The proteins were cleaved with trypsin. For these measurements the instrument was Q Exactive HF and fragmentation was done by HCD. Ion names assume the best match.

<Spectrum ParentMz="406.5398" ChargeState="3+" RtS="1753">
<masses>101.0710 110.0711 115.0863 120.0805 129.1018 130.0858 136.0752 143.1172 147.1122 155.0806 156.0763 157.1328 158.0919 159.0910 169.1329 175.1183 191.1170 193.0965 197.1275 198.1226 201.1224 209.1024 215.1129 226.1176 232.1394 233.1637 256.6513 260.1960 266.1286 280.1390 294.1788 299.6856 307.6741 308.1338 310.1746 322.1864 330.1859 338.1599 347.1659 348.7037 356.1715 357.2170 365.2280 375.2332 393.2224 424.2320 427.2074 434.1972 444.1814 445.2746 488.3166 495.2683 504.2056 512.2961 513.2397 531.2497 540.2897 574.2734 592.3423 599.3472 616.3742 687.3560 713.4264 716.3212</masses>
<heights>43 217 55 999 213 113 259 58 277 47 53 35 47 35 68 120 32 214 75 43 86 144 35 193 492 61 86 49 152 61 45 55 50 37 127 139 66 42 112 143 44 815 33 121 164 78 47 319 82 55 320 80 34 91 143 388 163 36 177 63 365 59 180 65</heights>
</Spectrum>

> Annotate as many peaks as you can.
175.1183 is y1; 232.1394 is y2; 347.1659 is y3; 434.1972 is y4; 531.2497 is y5; 266.1286 is y5++; 322.1864 is b3; 393.2224 is b4; 540.2897 is b5; 687.3560 is b6; 158.0919 is y1-NH3; 215.1129 is y2-NH3; 513.2397 is y5-H2O; 157.1328 is a2; 365.2280 is a4; 512.2961 is a5; 280.1390 is internal AHA; 356.1715 is internal HAF; 427.2074 is internal AHAF; 110.0711 is immonium H; 120.0805 is immonium F

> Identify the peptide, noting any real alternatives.
LAHAFFPSDGR, high, 99%

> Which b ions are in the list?
b3, b4, b5 and b6.

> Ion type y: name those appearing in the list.
y1, y2, y3, y4 and y5.